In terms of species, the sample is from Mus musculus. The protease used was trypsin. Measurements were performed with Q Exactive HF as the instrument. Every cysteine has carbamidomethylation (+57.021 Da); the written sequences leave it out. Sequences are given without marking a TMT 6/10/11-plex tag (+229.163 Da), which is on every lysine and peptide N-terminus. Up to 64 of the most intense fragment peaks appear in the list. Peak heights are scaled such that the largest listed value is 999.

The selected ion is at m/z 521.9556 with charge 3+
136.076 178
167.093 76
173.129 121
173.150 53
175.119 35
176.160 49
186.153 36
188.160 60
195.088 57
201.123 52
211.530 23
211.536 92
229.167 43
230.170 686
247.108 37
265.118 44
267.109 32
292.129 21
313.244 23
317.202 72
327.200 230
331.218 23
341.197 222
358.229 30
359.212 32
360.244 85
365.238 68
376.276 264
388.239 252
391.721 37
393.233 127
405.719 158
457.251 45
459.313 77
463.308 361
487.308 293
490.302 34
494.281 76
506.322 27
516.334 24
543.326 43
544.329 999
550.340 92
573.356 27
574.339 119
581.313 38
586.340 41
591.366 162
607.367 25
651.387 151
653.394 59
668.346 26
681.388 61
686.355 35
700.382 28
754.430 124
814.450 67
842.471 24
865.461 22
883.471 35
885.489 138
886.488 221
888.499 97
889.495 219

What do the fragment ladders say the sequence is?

Precursor (3+) at m/z 521.9556: neutral mass 1562.845 Da.

The y ladder begins at 19.018 (water plus a proton) and is read from the C-terminus:
y1 376.276: +357.258 = K(+229.16)
y2 463.308: +87.032 = S
y3 591.366: +128.058 = Q
y4 754.430: +163.064 = Y
y5 883.471: +129.041 = E
Delta (MH+ - last y): 680.38 = an unassigned stretch

b ladder, read from the N-terminal end, beginning with a proton (1.007):
b1 317.202: +316.195 = S with the terminal +229.16
b2 388.239: +71.037 = A
b3 487.308: +99.069 = V
b4 544.329: +57.021 = G
b5 681.388: +137.059 = H

The matching sequence is SAVGHEYQSK, which has a calculated mass of 1562.846 Da.

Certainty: very high
Peak labels:
  376.276 y1
  463.308 y2
  591.366 y3
  754.430 y4
  883.471 y5
  317.202 b1
  388.239 b2
  487.308 b3
  544.329 b4
  681.388 b5
  341.197 b5^2
  405.719 b6^2
  573.356 y3-18
  574.339 y3-17
  865.461 y5-18
  360.244 a2
  459.313 a3
  516.334 a4
  653.394 a5
  167.093 internal-GH-28
  195.088 internal-GH
  267.109 internal-HE
  292.129 internal-YQ
  136.076 Y immonium
  230.170 cleaved tag